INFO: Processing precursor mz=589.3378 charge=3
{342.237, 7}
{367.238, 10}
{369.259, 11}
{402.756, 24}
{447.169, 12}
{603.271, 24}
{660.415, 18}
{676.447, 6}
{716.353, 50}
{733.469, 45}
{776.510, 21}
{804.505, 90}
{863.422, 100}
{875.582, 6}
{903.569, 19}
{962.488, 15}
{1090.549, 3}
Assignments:
mz,ion
367.238,b7++
369.259,b3
402.756,b8++
447.169,y4
603.271,y5
660.415,b12++
676.447,b6
716.353,y6
733.469,b7
776.510,a8
804.505,b8
863.422,y7
875.582,a9
903.569,b9
962.488,y8
1090.549,y10
Peptide: LRVPPLGAVFLRPSQ[+0.9840]D
Reliability: probable
Chemical formula: C81H132N22O22 | Precursor error: +1.6 ppm | Intensity explained: 99% | Precursor neutral mass: 1764.992 Da | Order not shown by the fragments: L1-V3, P4-L6, P13-D16

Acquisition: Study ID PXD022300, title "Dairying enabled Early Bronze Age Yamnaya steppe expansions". The sample: organism: Homo sapiens; material: dental calculus (ancient). The proteins underwent trypsin digestion. The mass spectrometer was Q Exactive HF.